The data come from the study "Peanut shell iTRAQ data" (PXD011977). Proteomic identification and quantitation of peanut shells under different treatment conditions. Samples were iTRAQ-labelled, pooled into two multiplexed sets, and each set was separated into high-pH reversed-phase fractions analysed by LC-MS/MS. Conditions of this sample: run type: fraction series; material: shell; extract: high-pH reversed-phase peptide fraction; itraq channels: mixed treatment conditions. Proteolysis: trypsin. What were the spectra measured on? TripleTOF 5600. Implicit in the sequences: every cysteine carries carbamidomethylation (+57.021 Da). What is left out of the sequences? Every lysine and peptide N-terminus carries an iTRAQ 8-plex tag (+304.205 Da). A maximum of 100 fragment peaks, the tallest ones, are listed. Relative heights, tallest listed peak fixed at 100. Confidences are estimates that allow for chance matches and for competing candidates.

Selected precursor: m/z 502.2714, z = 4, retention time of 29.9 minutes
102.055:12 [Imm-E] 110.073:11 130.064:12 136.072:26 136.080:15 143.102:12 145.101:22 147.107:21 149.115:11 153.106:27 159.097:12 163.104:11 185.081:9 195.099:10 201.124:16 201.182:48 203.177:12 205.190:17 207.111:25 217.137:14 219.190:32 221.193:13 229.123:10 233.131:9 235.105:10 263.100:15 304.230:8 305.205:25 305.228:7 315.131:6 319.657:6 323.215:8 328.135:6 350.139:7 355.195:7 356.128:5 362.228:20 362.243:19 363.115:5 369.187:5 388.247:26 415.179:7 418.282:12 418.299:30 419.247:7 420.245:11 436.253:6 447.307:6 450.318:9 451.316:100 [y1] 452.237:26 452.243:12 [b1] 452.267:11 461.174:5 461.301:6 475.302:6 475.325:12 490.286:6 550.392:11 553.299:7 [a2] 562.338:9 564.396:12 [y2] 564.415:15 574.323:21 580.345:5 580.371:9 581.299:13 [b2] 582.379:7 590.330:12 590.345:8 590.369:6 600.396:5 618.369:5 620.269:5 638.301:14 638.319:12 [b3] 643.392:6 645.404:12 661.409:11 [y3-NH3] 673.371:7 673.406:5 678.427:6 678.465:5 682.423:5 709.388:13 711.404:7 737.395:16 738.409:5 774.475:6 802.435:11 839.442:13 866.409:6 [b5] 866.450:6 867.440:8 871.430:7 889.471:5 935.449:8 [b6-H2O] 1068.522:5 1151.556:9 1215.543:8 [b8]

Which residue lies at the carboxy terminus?
That is lysine (K).

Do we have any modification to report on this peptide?
Yes, it bears oxidation on M1.

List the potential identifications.
M(+15.99)EGVESFDINLK
Confidence: 99%
Runners-up: n/a

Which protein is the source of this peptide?
HMA domain-containing protein (Ahy_B02g059710, A0A445AH09), residues 28 to 39 (other genes whose proteins hold it: 1).